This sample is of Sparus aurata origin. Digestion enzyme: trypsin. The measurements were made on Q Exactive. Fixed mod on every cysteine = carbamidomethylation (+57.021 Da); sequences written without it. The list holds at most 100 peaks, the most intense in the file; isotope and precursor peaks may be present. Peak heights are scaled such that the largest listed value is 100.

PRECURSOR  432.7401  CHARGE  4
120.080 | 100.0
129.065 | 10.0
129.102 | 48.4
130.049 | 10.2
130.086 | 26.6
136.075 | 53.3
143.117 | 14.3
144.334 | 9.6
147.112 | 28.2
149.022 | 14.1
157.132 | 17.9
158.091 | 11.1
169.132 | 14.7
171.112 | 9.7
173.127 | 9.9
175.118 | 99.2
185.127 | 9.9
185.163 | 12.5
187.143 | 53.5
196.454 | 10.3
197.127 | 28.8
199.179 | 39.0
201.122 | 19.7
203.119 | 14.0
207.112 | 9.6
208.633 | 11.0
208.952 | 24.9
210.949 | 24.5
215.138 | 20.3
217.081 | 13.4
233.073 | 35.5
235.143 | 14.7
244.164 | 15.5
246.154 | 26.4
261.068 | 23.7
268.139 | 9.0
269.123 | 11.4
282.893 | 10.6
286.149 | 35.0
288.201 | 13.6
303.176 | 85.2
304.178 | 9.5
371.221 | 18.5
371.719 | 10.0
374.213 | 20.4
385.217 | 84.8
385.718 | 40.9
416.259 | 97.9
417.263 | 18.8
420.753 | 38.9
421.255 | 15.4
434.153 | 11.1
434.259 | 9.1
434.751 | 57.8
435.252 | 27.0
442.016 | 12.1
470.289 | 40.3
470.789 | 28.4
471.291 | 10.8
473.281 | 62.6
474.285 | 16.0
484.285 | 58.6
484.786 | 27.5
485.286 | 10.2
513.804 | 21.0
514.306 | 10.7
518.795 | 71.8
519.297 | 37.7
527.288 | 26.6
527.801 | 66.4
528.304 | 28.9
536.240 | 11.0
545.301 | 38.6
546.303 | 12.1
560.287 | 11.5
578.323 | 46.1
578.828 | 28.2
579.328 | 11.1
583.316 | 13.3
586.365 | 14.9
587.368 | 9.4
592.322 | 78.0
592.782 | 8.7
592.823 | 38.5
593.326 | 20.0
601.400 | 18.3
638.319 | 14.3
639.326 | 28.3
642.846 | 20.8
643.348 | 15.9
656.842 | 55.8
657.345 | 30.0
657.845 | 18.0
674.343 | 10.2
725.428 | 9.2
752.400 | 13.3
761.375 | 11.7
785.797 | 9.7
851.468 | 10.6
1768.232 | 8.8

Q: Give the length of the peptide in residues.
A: The peptide is 14 residues long.

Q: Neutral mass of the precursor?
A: 1726.931 Da, where the mass equals 4 times (m/z − 1.00728).

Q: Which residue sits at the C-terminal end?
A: Arginine [R].

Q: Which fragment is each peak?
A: y1 175.118, y2 303.176, y3 416.259, y3++ 208.633, y4 545.301, y5 674.343, y6 761.375, b6++ 385.217, b7++ 434.751, b8++ 484.285, b9++ 527.801, b10++ 592.322, b11++ 656.842, y1-NH3 158.091, y2-NH3 286.149, y4-H2O 527.288, b2-NH3++ 120.080, b6-NH3 752.400, b7-NH3 851.468, b9-H2O++ 518.795, b10-H2O++ 583.316, SE internal 217.081, y2 13C 304.178, b6++ 13C 385.718, y3 13C 417.263, b7++ 13C 435.252, b8++ 13C 484.786, b8++ 13C2 485.286, b9-H2O++ 13C 519.297, b9++ 13C 528.304, y4 13C 546.303, b10++ 13C 592.823, b10++ 13C2 593.326, b11++ 13C 657.345, b11++ 13C2 657.845

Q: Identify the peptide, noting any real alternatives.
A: VRDRLEVVSEELQR - 0.99